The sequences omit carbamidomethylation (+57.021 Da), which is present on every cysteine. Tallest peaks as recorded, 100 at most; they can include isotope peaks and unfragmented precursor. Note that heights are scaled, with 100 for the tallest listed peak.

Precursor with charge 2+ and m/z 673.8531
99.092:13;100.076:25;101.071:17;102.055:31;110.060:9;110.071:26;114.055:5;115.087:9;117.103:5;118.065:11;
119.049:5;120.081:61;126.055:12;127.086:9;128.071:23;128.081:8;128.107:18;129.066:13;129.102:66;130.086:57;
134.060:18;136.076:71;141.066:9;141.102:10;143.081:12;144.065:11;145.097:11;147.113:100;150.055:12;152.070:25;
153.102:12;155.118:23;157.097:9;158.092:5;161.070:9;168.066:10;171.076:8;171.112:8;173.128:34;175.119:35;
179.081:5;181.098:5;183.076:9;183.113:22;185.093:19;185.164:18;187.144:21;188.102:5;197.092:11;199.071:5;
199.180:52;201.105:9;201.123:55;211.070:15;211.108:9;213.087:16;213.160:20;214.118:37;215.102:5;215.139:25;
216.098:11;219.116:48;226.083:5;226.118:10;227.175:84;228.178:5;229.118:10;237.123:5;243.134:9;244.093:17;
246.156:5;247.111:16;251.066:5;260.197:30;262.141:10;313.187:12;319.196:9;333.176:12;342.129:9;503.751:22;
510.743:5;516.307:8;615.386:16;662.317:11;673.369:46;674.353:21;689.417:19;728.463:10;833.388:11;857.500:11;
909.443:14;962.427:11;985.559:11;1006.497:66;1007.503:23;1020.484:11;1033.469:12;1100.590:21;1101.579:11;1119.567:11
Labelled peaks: 175.119 is y(1)+ +R, 516.307 is y(4)+ +EIV, 615.386 is y(5)+ +V, 728.463 is y(6)+ +I, 857.500 is y(7)+ +E, 985.559 is y(8)+ +Q, 1100.590 is y(9)+ +D, 247.111 is b(2)+ +M[Oxidation]V, 158.092 is y(1)-NH3+, 183.113 is b(2)-CH4SO+, 219.116 is a(2)+, 101.071 is immonium Q, 102.055 is immonium E
Leading candidate: M[Oxidation]VDQEIVEIVR 90%
Mods: oxidation on M1
Elemental formula: C57H99N15O20S
Calculated mass: 1345.6912 Da
Share of listed intensity explained: 13%
Bonds covered: 7 of 10
Observed mass: 1345.692 Da
Residues whose order the peaks leave open: M1-V2, E8-V10

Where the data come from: The sample was taken from Taeniopygia guttata. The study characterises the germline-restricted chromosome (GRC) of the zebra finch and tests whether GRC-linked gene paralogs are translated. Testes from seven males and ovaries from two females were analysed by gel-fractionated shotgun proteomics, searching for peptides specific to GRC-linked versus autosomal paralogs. Gonads dounced in RIPA buffer, 150 µg protein run on NuPAGE gel, 4 molecular-weight fractions per sample, in-gel trypsin digestion, StageTip desalting; EASY-nLC 1200 C18 215-min gradient, Q Exactive HF Top20 DDA, MaxQuant LFQ. Sample details: run type: fraction series; extract: RIPA buffer protein extract, SDS-PAGE in-gel tryptic digest. Proteolysis: trypsin. MS/MS fragmentation: HCD.